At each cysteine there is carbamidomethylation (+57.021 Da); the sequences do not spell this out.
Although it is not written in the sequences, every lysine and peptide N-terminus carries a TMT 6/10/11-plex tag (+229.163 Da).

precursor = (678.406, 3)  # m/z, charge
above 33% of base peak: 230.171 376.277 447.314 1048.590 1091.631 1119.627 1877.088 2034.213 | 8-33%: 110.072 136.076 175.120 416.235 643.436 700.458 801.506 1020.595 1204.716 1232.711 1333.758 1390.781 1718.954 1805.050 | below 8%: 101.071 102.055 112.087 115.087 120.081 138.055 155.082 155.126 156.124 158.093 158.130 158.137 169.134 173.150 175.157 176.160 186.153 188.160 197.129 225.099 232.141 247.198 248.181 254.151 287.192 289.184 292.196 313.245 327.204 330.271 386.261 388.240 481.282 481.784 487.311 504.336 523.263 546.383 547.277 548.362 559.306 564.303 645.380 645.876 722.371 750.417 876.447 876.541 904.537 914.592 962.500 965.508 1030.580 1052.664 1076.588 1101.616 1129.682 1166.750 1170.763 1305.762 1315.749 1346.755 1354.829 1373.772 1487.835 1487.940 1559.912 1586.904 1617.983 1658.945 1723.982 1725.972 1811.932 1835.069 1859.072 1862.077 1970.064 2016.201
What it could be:
  GEMKGSAITGPVAK, very strong, 99%
PTMs: only the fixed ones
Cleavages seen: 13 of 13
From protein: Large ribosomal subunit protein uL14 (RPL23, P62829)
Precursor neutral mass: 2032.196 Da
Residues whose order the peaks leave open: none
Assignments:
102.055,immonium E
230.171,intact tag
254.151,int. GPV
287.192,b1
376.277,y1
388.240,a2
416.235,b2
447.314,y2
481.282,b5++
481.784,b5++ 13C
546.383,y3
547.277,b3
643.436,y4
700.458,y5
801.506,y6
876.541,a4
904.537,b4
914.592,y7
1020.595,a6
1030.580,b6-H2O
1048.590,b6
1091.631,a7
1101.616,b7-H2O
1119.627,b7
1129.682,y10
1204.716,a8
1232.711,b8
1305.762,a9
1315.749,b9-H2O
1333.758,b9
1390.781,b10
1487.835,b11
1586.904,b12
1617.983,y12

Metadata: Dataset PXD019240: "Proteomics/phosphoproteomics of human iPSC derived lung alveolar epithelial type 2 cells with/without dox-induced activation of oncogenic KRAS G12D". The specimen is from Homo sapiens. The sample: strain: iPSC line with NKX2-1 GFP and SFTPC tdTomato reporters; material: iPSC-derived alveolar epithelial type 2 cells; genotype: doxycycline-inducible KRAS G12D in AAVS1; extract: whole proteome; tmt mix: doxycycline vs vehicle. Protease: trypsin. For these measurements the instrument was Q Exactive HF-X. Note that fragments of known charge are reported as if singly charged.